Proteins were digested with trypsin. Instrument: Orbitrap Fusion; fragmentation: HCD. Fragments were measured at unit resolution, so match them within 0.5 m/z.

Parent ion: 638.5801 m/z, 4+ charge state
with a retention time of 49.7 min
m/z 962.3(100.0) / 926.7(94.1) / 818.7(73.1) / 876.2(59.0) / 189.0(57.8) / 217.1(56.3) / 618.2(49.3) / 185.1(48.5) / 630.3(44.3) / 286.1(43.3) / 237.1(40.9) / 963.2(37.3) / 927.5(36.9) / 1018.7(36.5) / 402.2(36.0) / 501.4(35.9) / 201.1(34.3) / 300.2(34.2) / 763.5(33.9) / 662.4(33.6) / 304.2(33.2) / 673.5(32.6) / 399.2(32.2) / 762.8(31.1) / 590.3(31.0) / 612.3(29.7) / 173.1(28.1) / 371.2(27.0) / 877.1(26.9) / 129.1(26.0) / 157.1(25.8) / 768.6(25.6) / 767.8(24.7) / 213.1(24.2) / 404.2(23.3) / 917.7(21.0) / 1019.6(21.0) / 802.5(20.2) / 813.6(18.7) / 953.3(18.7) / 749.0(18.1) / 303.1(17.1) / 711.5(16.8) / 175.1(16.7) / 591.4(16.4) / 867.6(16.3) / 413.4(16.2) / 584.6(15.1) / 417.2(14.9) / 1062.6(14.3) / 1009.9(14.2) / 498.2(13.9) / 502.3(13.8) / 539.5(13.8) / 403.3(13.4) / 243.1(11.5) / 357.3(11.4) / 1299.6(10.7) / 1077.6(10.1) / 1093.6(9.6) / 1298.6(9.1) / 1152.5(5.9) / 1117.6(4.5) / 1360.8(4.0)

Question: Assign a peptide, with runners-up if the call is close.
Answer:
1) SESLVLATDTNNNDFKLVADKTR, probability 0.99

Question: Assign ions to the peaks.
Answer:
mz,ion
157.1,y1-18
175.1,y1
189.0,a2
217.1,b2
286.1,b3-18
304.2,b3
399.2,b4-18
404.2,y3
417.2,b4
498.2,b5-18
539.5,y9(2+)
584.6,y15(3+)
590.3,y5
618.2,y16(3+)
767.8,y13(2+)
802.5,y7
818.7,y14(2+)
876.2,y15(2+)
917.7,y16-18(2+)
926.7,y16(2+)
962.3,y17(2+)
1018.7,y18(2+)
1077.6,y9

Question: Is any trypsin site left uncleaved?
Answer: Missed cleavages: 2; C-terminal to K16 and K21.

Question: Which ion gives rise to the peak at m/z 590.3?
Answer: You are looking at y5 at m/z 590.3, which corresponds to the last 5 residues (ADKTR), charge 1+.

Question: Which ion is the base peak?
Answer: At m/z 962.3: y17(2+), corresponding to the last 17 residues (ATDTNNNDFKLVADKTR), charge 2+.

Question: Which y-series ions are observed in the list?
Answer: y1, y3, y5, y7, y9, y13, y14, y15, y16, y17 and y18.